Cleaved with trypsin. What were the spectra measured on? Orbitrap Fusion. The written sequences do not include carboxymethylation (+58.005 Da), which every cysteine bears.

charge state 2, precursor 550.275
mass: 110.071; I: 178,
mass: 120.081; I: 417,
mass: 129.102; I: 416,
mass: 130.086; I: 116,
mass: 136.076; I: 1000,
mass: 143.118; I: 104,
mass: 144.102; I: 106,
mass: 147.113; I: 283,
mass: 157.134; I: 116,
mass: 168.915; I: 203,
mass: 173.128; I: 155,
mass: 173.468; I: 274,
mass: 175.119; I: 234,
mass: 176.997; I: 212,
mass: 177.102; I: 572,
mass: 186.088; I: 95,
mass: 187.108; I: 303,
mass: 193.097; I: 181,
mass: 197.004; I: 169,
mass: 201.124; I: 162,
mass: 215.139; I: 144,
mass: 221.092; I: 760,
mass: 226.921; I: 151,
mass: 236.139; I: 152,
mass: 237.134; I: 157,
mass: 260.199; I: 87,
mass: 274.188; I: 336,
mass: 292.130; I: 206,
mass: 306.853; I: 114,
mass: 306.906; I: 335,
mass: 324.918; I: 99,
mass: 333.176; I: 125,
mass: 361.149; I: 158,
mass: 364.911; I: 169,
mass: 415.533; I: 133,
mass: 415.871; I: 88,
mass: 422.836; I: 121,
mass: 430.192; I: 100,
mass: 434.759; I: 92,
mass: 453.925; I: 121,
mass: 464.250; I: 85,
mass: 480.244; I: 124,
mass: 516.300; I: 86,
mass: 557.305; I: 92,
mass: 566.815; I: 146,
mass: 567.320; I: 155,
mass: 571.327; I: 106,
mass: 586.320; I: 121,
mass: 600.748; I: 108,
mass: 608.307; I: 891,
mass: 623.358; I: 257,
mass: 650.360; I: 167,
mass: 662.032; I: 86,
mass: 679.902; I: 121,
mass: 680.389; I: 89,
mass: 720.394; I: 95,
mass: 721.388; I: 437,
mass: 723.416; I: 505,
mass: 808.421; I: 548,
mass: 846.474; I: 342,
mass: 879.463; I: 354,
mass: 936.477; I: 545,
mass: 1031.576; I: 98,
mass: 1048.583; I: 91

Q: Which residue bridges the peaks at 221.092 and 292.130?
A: Gap: 71.038 | Match: alanine (A) | Residue mass: 71.037

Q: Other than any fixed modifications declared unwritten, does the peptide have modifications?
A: No, nothing to report.

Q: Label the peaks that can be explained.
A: y1+ +K = 147.113, y3+ +AD = 333.176, y4+ +F = 480.244, y6+ +GA = 608.307, y7+ +I = 721.388, y8+ +S = 808.421, y9+ +A = 879.463, y10+ +G = 936.477, b2+ +YG = 221.092, b3+ +A = 292.130, y1-H2O+ = 129.102, y1-NH3+ = 130.086, b4-H2O+ = 361.149, a2+ = 193.097, SI-CO internal = 173.128, SI internal = 201.124, immonium F = 120.081, immonium Y = 136.076

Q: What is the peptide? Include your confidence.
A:
1. YGASIGAFADK, 0.99

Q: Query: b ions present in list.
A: b2 and b3.